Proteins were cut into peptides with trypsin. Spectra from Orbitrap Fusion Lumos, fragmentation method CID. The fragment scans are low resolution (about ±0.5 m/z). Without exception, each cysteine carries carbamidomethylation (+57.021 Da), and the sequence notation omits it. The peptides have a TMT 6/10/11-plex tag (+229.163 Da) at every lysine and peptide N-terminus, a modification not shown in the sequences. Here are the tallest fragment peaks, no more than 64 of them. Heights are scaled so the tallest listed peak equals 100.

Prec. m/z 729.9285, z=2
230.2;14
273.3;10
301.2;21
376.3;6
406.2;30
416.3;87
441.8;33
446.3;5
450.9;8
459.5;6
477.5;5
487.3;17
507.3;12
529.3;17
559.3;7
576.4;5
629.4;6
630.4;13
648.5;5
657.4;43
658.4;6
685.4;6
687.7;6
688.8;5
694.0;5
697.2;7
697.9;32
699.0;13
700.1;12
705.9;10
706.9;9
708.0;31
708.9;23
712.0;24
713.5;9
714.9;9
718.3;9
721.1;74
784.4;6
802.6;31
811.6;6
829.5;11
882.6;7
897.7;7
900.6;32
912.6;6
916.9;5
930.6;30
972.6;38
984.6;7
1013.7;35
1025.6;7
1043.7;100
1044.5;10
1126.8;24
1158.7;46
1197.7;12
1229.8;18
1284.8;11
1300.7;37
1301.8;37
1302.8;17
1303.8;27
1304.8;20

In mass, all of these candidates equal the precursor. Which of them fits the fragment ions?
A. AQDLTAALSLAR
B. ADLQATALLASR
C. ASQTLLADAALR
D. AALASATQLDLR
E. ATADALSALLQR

ADLQATALLASR, choice B. Per candidate, the matched b and y ions number 11 for A, 17 for B, 3 for C, 4 for D and 8 for E.

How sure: very strong
Fragment assignments: 446.3 -> y4+, 559.3 -> y5+, 630.4 -> y6+, 802.6 -> y8+, 930.6 -> y9+, 1043.7 -> y10+, 1158.7 -> y11+, 301.2 -> b1+, 416.3 -> b2+, 529.3 -> b3+, 657.4 -> b4+, 829.5 -> b6+, 900.6 -> b7+, 1013.7 -> b8+, 1126.8 -> b9+, 1197.7 -> b10+, 1284.8 -> b11+, 713.5 -> y7-H2O+, 784.4 -> y8-H2O+, 912.6 -> y9-H2O+, 1025.6 -> y10-H2O+, 811.6 -> b6-H2O+, 882.6 -> b7-H2O+, 273.3 -> a1+, 629.4 -> a4+, 721.1 -> parent-H2O++, 658.4 -> b4+ iso1, 1044.5 -> y10+ iso1